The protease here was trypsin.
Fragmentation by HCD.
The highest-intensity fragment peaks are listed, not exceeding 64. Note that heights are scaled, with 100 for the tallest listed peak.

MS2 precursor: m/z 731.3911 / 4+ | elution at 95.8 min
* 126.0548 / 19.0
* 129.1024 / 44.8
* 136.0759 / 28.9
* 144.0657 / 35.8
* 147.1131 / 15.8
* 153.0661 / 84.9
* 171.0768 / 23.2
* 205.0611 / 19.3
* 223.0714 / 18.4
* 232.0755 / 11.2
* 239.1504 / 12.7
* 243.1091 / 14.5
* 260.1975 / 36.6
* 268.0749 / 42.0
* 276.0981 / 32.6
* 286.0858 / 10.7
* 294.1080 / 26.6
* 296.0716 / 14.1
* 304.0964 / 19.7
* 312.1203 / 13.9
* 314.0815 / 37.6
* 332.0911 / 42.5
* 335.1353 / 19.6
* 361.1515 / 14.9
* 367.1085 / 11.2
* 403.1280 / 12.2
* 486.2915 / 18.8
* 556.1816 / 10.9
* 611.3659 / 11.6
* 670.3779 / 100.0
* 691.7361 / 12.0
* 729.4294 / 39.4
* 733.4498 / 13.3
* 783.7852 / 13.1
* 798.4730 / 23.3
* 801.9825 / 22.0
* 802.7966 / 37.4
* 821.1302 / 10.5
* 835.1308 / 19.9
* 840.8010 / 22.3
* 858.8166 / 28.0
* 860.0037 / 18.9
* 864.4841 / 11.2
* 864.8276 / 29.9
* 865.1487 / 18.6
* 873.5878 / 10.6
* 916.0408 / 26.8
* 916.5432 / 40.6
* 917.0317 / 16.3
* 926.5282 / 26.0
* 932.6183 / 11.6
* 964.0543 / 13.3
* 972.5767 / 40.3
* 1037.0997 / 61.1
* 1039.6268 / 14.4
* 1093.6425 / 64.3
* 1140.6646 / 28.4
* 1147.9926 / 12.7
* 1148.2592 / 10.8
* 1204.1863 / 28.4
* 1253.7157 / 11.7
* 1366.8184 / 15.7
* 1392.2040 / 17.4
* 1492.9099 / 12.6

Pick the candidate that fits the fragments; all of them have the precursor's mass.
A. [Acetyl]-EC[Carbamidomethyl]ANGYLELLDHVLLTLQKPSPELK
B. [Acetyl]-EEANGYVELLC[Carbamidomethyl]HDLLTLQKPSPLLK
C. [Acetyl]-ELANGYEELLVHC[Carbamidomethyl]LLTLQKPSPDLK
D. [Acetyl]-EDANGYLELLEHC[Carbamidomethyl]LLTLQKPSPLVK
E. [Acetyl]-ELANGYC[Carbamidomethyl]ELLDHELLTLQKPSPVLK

Final answer: A, [Acetyl]-EC[Carbamidomethyl]ANGYLELLDHVLLTLQKPSPELK. Number of matched b and y ions: 23 for A, 4 for B, 2 for C, 1 for D and 8 for E.

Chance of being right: 99%
Labelled peaks: y1 at 147.11 | y2 at 260.20 | y4 at 486.29 | y6 at 670.38 | y7 at 798.47 | y8 at 926.53 | y9 at 1039.63 | y10 at 1140.66 | y12 at 1366.82 | y13++ at 733.45 | y14++ at 801.98 | y16++ at 916.04 | y17++ at 972.58 | y18++ at 1037.10 | y18+++ at 691.74 | y19++ at 1093.64 | y19+++ at 729.43 | y20+++ at 783.79 | y21+++ at 802.80 | y22+++ at 840.80 | y23+++ at 864.48 | b2 at 332.09 | b3 at 403.13 | y1-H2O at 129.10 | y17-NH3++ at 964.05 | b2-H2O at 314.08 | b5-H2O at 556.18 | a1 at 144.07 | a2 at 304.10 | internal C[Carbamidomethyl]A at 232.08 | internal ANG at 243.11 | internal NGY at 335.14 | imm Y at 136.08 | y16++ iso1 at 916.54